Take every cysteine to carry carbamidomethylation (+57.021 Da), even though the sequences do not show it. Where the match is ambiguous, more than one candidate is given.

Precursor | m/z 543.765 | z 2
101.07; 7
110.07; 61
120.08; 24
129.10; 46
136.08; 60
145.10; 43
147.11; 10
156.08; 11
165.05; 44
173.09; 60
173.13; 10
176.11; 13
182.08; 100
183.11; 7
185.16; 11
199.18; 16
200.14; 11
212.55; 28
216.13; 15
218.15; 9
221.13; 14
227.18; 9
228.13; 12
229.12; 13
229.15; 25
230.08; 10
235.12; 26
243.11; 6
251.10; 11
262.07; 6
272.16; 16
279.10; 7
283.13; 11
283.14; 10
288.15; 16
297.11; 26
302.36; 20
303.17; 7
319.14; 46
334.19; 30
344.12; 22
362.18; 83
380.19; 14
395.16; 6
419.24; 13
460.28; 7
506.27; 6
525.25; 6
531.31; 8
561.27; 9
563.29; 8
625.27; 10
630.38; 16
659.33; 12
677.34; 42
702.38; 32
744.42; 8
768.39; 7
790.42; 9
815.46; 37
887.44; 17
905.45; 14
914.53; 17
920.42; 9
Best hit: HPAISGNLDY (prob. 99%)
Modifications: none
Molecular formula: C48H71N13O16
Intensity explained: 33%
Cleavages seen: 7 of 9
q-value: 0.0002
Measured neutral mass: 1085.515 Da
Peptide ends: one end was not made by the enzyme
Residues the ladder does not order: H1-P2, A3-I4
Peak assignments:
101.07; 7 ?
110.07; 61 immonium H
120.08; 24 ?
129.10; 46 ?
136.08; 60 immonium Y
145.10; 43 ?
147.11; 10 ?
156.08; 11 ?
165.05; 44 ?
173.09; 60 ?
173.13; 10 ?
176.11; 13 ?
182.08; 100 y1+
183.11; 7 ?
185.16; 11 ?
199.18; 16 ?
200.14; 11 ?
212.55; 28 ?
216.13; 15 ?
218.15; 9 ?
221.13; 14 ?
227.18; 9 ?
228.13; 12 ?
229.12; 13 ?
229.15; 25 ?
230.08; 10 ?
235.12; 26 b2+
243.11; 6 ?
251.10; 11 ?
262.07; 6 ?
272.16; 16 AIS internal
279.10; 7 y2-H2O+
283.13; 11 ?
283.14; 10 ?
288.15; 16 b3-H2O+
297.11; 26 y2+
302.36; 20 ?
303.17; 7 ?
319.14; 46 ?
334.19; 30 ?
344.12; 22 ?
362.18; 83 ?
380.19; 14 ?
395.16; 6 ?
419.24; 13 b4+
460.28; 7 ?
506.27; 6 b5+
525.25; 6 ?
531.31; 8 ?
561.27; 9 ?
563.29; 8 b6+
625.27; 10 ?
630.38; 16 ?
659.33; 12 b7-H2O+
677.34; 42 b7+
702.38; 32 ?
744.42; 8 ?
768.39; 7 ?
790.42; 9 b8+
815.46; 37 ?
887.44; 17 b9-H2O+
905.45; 14 b9+
914.53; 17 ?
920.42; 9 ?

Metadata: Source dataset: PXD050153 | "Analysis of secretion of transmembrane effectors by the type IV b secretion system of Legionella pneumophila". Taxon: Legionella pneumophila. Protease: trypsin. Which instrument and fragmentation? Q Exactive and HCD.